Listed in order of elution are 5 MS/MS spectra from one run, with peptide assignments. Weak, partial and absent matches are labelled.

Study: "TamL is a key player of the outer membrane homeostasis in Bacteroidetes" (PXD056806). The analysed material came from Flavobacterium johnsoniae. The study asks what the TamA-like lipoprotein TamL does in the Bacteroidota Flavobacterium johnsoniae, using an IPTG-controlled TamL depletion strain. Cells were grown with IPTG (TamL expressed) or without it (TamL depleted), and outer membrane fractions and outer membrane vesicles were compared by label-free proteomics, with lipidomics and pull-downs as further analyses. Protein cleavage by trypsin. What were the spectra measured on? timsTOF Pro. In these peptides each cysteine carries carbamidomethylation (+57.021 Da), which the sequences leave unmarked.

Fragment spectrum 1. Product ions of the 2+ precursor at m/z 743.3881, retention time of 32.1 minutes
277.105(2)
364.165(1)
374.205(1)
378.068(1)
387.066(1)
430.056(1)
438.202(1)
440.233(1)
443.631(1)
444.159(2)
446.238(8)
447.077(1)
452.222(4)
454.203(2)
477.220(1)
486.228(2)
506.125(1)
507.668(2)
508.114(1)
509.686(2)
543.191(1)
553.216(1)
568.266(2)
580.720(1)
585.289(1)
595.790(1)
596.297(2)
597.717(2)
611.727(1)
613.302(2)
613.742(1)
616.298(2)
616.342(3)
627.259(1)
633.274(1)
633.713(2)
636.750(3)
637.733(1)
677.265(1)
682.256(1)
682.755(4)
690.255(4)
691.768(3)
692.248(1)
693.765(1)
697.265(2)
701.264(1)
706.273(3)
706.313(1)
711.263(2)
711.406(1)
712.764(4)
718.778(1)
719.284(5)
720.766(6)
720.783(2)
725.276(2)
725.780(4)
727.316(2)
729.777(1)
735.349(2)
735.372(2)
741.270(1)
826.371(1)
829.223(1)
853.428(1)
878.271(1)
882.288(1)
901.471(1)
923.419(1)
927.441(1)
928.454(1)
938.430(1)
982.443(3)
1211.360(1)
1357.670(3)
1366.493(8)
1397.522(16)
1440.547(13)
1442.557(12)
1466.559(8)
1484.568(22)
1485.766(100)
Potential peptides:
* KNQDVGLDGLPSSR, high, 90%
PTMs: none
Neutral mass: 1484.762 Da
Annotation: 1485.766 [precursor], 446.238 [y4], 616.342 [y6], 1357.670 [y13], 613.302 [y12-H2O^2], 486.228 [b4], 568.266 [b5-NH3], 585.289 [b5], 927.441 [b9], 901.471 [y9]

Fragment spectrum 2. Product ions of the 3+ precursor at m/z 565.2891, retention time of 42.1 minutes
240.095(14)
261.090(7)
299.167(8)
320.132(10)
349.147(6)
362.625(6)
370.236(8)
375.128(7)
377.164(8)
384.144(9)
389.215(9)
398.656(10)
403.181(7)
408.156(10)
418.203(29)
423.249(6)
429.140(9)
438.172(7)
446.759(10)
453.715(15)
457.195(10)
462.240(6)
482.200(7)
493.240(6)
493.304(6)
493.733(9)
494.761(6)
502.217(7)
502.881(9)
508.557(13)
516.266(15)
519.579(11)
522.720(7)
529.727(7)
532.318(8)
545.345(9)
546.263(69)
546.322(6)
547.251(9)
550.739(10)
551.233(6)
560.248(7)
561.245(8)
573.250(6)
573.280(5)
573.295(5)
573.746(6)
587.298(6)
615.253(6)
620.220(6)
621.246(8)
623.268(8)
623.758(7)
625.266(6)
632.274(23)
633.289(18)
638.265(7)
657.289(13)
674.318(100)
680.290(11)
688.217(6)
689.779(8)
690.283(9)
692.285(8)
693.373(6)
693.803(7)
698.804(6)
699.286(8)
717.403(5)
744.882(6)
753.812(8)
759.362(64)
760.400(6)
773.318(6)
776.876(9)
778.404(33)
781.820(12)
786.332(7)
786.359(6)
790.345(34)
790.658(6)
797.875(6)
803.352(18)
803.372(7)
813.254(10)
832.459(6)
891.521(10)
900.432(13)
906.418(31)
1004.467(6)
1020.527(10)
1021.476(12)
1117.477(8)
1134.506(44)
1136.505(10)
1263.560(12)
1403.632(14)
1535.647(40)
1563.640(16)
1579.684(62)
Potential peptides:
* KSTIGFGSLEQGANER, high, 90%
PTMs: none
Neutral mass: 1692.845 Da
Annotation: 674.318 [y6], 546.263 [y5], 778.404 [b8], 418.203 [y3], 657.289 [y6-NH3], 1020.527 [b10], 493.733 [y9-NH3^2], 299.167 [b3-H2O], 803.372 [y7], 786.332 [y7-NH3], 349.147 [GFGS internal], 760.400 [b8-H2O], 493.240 [y9-H2O^2]

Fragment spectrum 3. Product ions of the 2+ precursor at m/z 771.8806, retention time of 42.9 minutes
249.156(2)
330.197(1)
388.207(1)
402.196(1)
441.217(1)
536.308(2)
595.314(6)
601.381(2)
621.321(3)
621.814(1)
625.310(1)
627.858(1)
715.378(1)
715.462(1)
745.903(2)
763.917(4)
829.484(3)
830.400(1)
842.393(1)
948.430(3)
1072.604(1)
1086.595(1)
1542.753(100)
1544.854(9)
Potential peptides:
* VSDRFVEDGSYLR, low, 60%
* something else, low, 40%
Neutral mass: 1541.747 Da
Annotation: 1542.753 [precursor], 595.314 [y5], 948.430 [b8], 621.321 [y10^2], 441.217 [b4-NH3]

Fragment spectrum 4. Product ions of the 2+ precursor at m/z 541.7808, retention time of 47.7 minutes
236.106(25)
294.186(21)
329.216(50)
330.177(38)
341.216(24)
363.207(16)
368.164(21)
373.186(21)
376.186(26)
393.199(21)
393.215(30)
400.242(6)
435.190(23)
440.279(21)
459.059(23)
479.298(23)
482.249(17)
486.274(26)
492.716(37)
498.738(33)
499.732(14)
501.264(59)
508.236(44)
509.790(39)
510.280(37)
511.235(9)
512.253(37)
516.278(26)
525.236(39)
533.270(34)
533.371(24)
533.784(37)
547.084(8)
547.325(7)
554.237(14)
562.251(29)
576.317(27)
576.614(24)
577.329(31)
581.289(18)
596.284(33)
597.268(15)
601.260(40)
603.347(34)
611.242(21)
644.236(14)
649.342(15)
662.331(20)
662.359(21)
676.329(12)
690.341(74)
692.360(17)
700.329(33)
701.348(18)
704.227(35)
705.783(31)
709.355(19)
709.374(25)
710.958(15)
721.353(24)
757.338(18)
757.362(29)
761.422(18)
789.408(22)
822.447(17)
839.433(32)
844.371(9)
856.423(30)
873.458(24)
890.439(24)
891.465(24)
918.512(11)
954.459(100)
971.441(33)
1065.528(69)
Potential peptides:
* KDFLADVM[+15.9949]K, very high, 99%
PTMs: oxidation on M8
Neutral mass: 1081.547 Da
Annotation: 954.459 [y8], 690.341 [b6], 329.216 [y3-CH4SO], 508.236 [y4], 533.270 [precursor-NH3^2], 839.433 [y7], 393.215 [y3], 562.251 [y5-NH3], 376.186 [y3-NH3], 486.274 [b4-H2O], 789.408 [b7], 373.186 [b3-H2O], 692.360 [y6]

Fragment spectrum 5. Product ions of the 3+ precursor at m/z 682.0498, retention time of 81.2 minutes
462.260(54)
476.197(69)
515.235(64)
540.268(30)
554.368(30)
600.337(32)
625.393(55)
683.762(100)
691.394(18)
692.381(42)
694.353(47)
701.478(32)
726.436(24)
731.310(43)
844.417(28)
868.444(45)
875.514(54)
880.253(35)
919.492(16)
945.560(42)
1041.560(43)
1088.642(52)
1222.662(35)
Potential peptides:
* VILDIATGTGDLAILMAQTK, low, 60%
* something else, low, 40%
Neutral mass: 2043.128 Da
Annotation: 625.393 [b6], 875.514 [y8], 1222.662 [b13-H2O], 726.436 [b7], 691.394 [y6]